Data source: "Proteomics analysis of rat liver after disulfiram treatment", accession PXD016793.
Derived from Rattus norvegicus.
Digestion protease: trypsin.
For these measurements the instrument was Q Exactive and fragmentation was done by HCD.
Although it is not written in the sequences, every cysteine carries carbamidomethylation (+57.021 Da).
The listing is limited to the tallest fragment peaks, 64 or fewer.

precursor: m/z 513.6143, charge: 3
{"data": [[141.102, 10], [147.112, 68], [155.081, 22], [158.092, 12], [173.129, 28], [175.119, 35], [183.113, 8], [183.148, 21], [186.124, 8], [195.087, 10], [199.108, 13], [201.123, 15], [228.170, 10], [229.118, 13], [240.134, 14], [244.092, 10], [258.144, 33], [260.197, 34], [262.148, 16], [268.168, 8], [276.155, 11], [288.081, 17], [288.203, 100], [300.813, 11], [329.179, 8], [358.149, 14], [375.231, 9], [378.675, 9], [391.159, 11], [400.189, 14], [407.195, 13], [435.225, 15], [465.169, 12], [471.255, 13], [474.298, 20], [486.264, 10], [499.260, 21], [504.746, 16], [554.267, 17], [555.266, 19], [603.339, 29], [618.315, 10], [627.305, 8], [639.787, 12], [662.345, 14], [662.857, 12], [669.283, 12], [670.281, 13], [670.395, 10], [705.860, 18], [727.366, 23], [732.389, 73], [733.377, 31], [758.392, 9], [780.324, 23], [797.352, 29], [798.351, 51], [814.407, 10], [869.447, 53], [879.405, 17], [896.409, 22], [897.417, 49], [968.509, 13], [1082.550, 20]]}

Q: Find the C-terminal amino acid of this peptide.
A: R, that is, arginine.

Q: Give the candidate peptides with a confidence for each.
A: KSLQNVHEEVISR (firm)

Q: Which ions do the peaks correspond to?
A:
m/z 175.119: y1 +R
m/z 262.148: y2 +S
m/z 375.231: y3 +I
m/z 474.298: y4 +V
m/z 603.339: y5 +E
m/z 732.389: y6 +E
m/z 869.447: y7 +H
m/z 435.225: y7^2
m/z 968.509: y8 +V
m/z 1082.550: y9 +N
m/z 662.345: y11^2 +LQ
m/z 705.860: y12^2 +S
m/z 670.395: b6
m/z 158.092: y1-NH3
m/z 199.108: b2-NH3
m/z 329.179: int(SLQ)
Probably mixed in: KVQDFMEK, charge 2, m/z 512.76; its peaks: y1 147.112, b2 228.170, y2 276.155, y3 407.195, b4 471.255, b5 618.315, y5 669.283, y7 896.409